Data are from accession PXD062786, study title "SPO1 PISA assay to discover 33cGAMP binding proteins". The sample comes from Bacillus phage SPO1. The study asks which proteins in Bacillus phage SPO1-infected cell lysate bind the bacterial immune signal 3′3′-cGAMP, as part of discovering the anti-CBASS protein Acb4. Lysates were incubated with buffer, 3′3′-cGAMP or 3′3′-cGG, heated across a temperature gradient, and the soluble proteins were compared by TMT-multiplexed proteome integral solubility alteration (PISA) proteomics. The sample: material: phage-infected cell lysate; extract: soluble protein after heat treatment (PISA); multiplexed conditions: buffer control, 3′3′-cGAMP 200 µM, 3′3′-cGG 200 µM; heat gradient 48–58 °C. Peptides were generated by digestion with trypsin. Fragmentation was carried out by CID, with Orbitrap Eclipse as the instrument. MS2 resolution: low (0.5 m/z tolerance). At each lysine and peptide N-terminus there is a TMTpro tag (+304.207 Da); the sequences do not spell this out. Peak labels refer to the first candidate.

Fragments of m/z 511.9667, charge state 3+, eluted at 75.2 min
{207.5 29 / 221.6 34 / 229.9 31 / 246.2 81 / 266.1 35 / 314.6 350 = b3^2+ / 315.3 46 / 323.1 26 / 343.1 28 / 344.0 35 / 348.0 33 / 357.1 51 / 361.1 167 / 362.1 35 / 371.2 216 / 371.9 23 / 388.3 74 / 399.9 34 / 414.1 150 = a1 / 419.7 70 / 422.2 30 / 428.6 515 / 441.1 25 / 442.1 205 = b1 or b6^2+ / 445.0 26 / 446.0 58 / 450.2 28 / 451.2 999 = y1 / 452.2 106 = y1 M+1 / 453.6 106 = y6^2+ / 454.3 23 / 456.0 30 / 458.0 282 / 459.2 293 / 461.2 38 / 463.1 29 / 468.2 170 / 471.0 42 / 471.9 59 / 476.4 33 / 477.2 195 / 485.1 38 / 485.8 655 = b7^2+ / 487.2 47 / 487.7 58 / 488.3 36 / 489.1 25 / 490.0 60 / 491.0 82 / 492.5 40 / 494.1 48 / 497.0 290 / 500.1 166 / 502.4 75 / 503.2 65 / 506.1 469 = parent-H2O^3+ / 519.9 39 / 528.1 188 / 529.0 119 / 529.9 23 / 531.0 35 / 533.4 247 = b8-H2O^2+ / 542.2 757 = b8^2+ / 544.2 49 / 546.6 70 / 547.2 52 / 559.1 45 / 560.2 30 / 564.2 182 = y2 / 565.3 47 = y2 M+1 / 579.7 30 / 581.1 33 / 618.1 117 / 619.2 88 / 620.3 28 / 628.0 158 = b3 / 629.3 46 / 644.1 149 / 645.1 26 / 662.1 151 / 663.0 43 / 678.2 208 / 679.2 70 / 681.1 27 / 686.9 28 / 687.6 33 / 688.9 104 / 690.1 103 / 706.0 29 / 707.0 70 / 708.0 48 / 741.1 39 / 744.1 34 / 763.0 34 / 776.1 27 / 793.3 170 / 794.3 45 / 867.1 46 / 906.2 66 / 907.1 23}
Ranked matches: {"HGEGPTSLK": "likely, 70%"}